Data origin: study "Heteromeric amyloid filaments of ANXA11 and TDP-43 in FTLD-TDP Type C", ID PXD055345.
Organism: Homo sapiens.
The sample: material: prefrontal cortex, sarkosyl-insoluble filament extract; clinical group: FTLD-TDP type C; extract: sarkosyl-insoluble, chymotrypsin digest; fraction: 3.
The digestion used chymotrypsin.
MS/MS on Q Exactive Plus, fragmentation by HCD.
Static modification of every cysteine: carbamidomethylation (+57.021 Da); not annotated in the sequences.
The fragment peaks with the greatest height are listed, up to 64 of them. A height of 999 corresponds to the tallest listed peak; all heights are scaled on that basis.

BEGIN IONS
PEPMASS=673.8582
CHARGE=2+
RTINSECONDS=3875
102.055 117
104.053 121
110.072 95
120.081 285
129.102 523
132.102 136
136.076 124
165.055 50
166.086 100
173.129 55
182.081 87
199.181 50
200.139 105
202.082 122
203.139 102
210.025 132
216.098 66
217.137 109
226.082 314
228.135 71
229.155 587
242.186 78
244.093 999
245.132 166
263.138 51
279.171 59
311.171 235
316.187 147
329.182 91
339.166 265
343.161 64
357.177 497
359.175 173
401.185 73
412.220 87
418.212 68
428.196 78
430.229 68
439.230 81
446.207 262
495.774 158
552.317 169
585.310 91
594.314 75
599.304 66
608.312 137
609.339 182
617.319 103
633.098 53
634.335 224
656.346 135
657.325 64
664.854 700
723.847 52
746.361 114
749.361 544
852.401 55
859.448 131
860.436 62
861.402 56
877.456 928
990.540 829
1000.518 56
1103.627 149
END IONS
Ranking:
#1 ENILKDRMGSAL (99%)
Modified residues: none; Chemical formula: C56H99N17O19S; Monoisotopic mass: 1345.7024 Da; Error: -0.4 ppm; Matched intensity: 62%; Backbone bonds with an ion: 9 of 11; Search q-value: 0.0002; Neutral mass: 1345.702 Da; Residues the ladder does not order: R7-M8, G9-S10
Fragment ions: a1+ (102.06), immonium M (104.05), y1+ (132.10), int NI-CO (200.14), y2+ (203.14), a2+ (216.10), b2-H2O+ (226.08), int NI (228.14), int LK (242.19), b2+ (244.09), a3+ (329.18), b3-H2O+ (339.17), b3+ (357.18), y8-H2O++ (430.23), y8++ (439.23), y9++ (495.77), y10++ (552.32), b11-H2O++ (599.30), b11++ (608.31), y11++ (609.34), y6+ (634.34), precursor-H2O++ (664.85), y7+ (749.36), y8-H2O+ (859.45), y8-NH3+ (860.44), y8+ (877.46), y9+ (990.54), b8+ (1000.52), y10+ (1103.63)